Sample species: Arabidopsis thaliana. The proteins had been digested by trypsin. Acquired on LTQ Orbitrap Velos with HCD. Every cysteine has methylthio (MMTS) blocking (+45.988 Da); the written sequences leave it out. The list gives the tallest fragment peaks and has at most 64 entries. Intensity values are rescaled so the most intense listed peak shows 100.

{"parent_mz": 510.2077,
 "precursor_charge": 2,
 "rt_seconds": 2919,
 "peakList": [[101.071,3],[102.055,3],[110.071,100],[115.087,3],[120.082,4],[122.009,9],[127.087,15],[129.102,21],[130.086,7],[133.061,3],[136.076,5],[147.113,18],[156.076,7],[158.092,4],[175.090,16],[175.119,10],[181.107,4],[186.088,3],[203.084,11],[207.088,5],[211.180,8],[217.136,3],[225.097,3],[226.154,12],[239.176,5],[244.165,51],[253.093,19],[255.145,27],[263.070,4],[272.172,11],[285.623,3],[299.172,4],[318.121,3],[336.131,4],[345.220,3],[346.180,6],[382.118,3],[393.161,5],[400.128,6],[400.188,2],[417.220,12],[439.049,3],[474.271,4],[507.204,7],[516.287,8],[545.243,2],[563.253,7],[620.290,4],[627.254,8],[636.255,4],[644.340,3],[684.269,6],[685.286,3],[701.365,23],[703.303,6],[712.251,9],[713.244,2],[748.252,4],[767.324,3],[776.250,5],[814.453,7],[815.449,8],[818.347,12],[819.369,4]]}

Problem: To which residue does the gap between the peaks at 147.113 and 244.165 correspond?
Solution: Gap 97.052: proline (P), residue mass 97.053.

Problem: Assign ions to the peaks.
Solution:
147.11	y1 +K
244.17	y2 +P
393.16	y3 +C
507.20	y5 +GG
620.29	y6 +L
767.32	y7 +M(ox)
253.09	b2 +HN(deam)
400.13	b3 +M(ox)
285.62	b5^2 +LG
627.25	b6 +G
776.25	b7 +C
129.10	y1-H2O
130.09	y1-NH3
226.15	y2-H2O
818.35	y8-CH4SO
336.13	b3-CH4SO
382.12	b3-H2O
563.25	b6-CH4SO
712.25	b7-CH4SO
225.10	a2
748.25	a7
263.07	int N(deam)M(ox)
110.07	imm H

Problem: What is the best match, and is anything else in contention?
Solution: HN(deam)M(ox)LGGCPK
Probability: 98%

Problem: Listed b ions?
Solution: b2, b3, b5, b6 and b7.

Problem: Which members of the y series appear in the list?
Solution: y1, y2, y3, y5, y6 and y7.